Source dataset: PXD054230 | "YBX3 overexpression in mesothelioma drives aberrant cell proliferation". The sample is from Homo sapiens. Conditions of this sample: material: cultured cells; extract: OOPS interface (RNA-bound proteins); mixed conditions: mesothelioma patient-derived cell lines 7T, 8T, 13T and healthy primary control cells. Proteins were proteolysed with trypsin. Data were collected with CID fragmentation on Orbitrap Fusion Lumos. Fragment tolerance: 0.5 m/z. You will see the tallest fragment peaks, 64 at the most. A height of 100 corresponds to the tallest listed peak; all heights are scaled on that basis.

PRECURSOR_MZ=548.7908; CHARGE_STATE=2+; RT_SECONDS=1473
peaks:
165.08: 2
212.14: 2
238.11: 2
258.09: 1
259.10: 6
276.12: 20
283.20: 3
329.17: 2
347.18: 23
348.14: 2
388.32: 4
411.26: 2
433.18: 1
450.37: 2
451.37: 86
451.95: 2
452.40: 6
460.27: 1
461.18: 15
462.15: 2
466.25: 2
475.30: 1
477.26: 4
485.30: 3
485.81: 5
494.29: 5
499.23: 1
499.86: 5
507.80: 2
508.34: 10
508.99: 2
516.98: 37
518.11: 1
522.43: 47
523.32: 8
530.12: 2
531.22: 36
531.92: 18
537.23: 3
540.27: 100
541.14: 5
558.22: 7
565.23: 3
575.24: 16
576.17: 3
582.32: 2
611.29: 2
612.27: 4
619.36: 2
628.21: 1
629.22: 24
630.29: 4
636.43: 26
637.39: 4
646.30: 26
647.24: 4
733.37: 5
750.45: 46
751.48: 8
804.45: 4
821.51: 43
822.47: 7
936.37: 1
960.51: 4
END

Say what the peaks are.
y1 +K(+304.21): 451.37
y2 +A: 522.43
y3 +N: 636.43
y4 +N: 750.45
y5 +A: 821.51
y5++: 411.26
b2 +M(+15.99)Q: 276.12
b3 +A: 347.18
b4 +N: 461.18
b5 +N: 575.24
b6 +A: 646.30
y4-NH3: 733.37
y5-NH3: 804.45
b2-NH3: 259.10
b3-H2O: 329.17
b5-NH3: 558.22
b6-NH3: 629.22
p-H2O++: 540.27
b4 isotope: 462.15
y2 isotope: 523.32
b5 isotope: 576.17
b6-NH3 isotope: 630.29
y3 isotope: 637.39
b6 isotope: 647.24
y4 isotope: 751.48
y5 isotope: 822.47

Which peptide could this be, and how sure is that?
M(+15.99)QANNAK(+304.21) (99%)